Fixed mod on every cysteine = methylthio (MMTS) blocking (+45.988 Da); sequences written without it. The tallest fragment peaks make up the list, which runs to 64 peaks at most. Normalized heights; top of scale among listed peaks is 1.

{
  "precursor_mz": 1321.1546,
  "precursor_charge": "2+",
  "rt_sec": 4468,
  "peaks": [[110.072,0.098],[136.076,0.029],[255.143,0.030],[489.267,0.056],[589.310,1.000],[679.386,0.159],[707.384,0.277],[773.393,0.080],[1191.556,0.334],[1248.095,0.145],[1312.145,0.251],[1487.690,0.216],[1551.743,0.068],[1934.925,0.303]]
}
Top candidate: LISGAQHPGSAAGVYETTQHFNDIK - highly likely, 90%
Mods: none
Elemental formula: C116H177N33O38
Share of listed intensity explained: 59%
Bonds covered: 6 of 24
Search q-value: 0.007
Protein: Lectin, mannose binding 1 like (LMAN1L, Q5F3E6)
Protein positions: 409-433
Observed mass: 2640.295 Da
Order taken from the database: L1-H7, P8-A12, G13-Q19, H20-F21, N22-D23
Annotated peaks:
b23^2: 1191.556
y18: 1934.925
b7: 707.384
precursor-18^2: 1312.145
a7: 679.386
b24^2: 1248.095
imm H: 110.072
y6: 773.393
y13: 1551.743
y4: 489.267
imm Y: 136.076

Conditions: The sample under study is from Gallus gallus. The study asks how chicken astrovirus infection, linked to white chick syndrome, changes the spleen proteome. Twenty-one-day-old specific-pathogen-free White Leghorn chickens were orally infected with the virus or given PBS, and spleens taken 4 days later were compared by label-free quantitative proteomics and integrated with earlier RNA-seq data. Conditions of this sample: strain: specific-pathogen-free White Leghorn; material: spleen; time: 4 days post-infection. Proteins were proteolysed with trypsin. Instrument of acquisition: Q Exactive.